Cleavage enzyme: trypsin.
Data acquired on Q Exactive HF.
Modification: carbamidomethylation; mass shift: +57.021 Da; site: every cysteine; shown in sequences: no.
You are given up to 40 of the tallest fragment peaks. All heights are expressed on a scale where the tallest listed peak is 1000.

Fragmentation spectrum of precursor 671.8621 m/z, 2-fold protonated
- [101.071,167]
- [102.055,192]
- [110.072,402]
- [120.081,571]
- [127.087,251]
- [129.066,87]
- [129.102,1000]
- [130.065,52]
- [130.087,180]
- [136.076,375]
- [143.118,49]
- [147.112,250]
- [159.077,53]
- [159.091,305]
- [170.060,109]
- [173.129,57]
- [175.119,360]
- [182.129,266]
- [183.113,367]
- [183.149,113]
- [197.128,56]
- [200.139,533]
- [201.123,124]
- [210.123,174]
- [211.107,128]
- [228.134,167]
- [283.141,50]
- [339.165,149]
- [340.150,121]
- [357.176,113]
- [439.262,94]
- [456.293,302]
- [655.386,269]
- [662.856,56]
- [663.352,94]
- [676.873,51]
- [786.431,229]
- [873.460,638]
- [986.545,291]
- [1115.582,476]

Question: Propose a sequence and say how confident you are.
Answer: QVELSMAQPLAR, 99%

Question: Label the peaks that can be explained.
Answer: a1 101.07 | imm E 102.06 | internal-LS-CO 173.13 | y1 175.12 | internal-LS-H2O 183.11 | a2 200.14 | internal-LS 201.12 | b2-H2O 210.12 | b2-NH3 211.11 | b2 228.13 | b3-H2O 339.17 | b3-NH3 340.15 | b3 357.18 | y4-NH3 439.26 | y4 456.29 | y6 655.39 | precursor-H2O++ 662.86 | precursor-NH3++ 663.35 | y7 786.43 | y8 873.46 | y9 986.55 | y10 1115.58

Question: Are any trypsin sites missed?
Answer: The peptide contains none.

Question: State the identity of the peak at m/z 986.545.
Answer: Ion y9 is the peak at m/z 986.545: the last 9 residues (LSMAQPLAR), charge 1+.

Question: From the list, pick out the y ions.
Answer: y1, y4, y6, y7, y8, y9 and y10.

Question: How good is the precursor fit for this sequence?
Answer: With a calculated m/z of 671.8610, the error comes to +1.6 ppm.